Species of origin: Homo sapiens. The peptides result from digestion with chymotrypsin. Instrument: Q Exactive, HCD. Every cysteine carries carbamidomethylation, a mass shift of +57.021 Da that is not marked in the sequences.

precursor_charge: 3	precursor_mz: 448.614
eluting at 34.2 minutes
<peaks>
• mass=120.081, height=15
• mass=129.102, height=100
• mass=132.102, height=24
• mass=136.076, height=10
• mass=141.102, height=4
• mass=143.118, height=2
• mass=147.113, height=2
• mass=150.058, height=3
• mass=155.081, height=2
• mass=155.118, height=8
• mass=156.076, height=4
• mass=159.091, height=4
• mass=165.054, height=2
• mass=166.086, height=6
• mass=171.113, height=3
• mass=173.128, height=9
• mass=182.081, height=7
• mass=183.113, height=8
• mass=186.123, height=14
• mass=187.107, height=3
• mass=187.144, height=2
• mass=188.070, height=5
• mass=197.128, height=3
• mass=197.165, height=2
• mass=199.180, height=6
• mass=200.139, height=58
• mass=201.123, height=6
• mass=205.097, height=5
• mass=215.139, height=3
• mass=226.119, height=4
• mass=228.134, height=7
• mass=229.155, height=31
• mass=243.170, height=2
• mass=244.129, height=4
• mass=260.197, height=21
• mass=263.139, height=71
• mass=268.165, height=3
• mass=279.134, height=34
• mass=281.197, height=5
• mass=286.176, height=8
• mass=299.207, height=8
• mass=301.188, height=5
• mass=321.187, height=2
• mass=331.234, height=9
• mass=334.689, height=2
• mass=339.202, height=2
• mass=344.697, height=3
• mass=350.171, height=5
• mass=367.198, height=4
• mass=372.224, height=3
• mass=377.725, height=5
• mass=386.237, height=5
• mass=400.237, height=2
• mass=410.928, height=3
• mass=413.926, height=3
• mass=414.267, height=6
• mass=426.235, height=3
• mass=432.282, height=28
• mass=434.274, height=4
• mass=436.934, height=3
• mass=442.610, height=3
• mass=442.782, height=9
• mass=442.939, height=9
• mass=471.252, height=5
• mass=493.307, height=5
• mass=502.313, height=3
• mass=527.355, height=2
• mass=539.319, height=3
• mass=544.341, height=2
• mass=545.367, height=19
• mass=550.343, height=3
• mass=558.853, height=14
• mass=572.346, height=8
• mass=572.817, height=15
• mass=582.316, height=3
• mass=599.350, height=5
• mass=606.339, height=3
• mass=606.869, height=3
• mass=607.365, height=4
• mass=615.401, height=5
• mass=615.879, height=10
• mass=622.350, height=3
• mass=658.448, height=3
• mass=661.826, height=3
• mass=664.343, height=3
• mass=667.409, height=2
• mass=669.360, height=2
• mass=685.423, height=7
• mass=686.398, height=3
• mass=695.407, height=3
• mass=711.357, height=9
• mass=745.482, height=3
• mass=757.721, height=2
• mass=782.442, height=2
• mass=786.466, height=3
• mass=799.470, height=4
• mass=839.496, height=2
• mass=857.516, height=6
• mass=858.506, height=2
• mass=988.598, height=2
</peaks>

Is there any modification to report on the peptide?
Modifications to report: none.

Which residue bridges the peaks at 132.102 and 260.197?
Difference 128.095, in line with lysine (K) (residue mass 128.095).

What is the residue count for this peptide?
Peptide length = 12 residues.

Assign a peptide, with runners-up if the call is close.
#1 NLKDKSLITAKL | secure

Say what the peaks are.
132.102 y1
260.197 y2
331.234 y3
432.282 y4
545.367 y5
658.448 y6
745.482 y7
988.598 y9
558.853 y10^2
615.401 y11^2
228.134 b2
471.252 b4
599.350 b5
799.470 b7
400.237 b7^2
606.869 b11^2
243.170 y2-NH3
414.267 y4-H2O
527.355 y5-H2O
550.343 y10-NH3^2
339.202 b3-NH3
669.360 b6-NH3
334.689 b6-H2O^2
782.442 b7-NH3
200.139 a2
442.610 parent-H2O^3
442.939 parent-NH3^3
268.165 internal ITA-H2O
286.176 internal ITA
301.188 internal TAK
372.224 internal KDK

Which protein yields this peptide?
Ubiquitin carboxyl-terminal hydrolase 9X (USP9X, Q93008), residues 954 to 965 (not unique: other genes encoding it, 1).

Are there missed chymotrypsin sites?
The chain stayed uncut after L2 and L7, which makes 2.